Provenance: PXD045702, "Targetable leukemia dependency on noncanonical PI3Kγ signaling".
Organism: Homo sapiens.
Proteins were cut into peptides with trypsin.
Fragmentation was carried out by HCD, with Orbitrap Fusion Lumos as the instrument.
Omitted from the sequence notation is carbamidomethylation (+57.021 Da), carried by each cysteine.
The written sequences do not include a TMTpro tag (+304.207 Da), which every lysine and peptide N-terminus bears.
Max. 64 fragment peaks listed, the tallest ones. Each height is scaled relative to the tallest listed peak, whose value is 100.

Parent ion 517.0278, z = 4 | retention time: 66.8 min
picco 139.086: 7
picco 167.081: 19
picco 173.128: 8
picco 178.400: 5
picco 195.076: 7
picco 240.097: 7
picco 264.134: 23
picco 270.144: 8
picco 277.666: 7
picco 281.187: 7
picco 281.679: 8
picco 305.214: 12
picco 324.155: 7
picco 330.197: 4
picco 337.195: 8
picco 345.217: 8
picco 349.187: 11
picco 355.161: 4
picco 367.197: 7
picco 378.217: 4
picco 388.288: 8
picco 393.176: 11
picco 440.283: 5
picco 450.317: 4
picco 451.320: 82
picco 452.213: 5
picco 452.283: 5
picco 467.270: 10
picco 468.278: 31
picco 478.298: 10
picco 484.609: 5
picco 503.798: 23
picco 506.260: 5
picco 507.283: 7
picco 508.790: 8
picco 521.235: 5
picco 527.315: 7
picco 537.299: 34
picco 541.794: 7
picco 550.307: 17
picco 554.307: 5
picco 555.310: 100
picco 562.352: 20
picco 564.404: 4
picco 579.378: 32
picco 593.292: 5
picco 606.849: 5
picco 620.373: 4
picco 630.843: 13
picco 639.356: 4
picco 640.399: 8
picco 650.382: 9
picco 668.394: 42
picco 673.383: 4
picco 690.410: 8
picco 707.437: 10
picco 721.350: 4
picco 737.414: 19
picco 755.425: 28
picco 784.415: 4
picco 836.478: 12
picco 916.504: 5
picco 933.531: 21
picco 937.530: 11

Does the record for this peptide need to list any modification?
Yes. To be listed: phosphorylation on S6.

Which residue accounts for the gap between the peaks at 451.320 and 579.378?
The interval measures 128.058 and matches glutamine (Q), residue mass 128.059.

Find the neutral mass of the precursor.
Taking the proton mass 1.00728 off the m/z and then multiplying by 4 gives 2064.082 Da.

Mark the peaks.
281.679 (y2-NH3++); 305.214 (tag ion); 324.155 (internal-PPE); 355.161 (internal-PEQ); 440.283 (a1); 451.320 (y1); 452.213 (internal-PPEQ); 467.270 (y5++); 468.278 (b1); 507.283 (y6-NH3++); 527.315 (a2); 537.299 (b2-H2O); 550.307 (y7-H3PO4++); 555.310 (b2); 562.352 (y2-NH3); 579.378 (y2); 606.849 (y8-H3PO4++); 640.399 (a3); 650.382 (b3-H2O); 668.394 (b3); 690.410 (y3-NH3); 707.437 (y3); 737.414 (b4-H2O); 755.425 (b4); 836.478 (y4); 916.504 (y5-NH3); 933.531 (y5); 937.530 (b6-H3PO4)

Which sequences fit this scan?
YSISLS(+79.97)PPEQQK (secure, 99%)

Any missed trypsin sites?
Count: 0.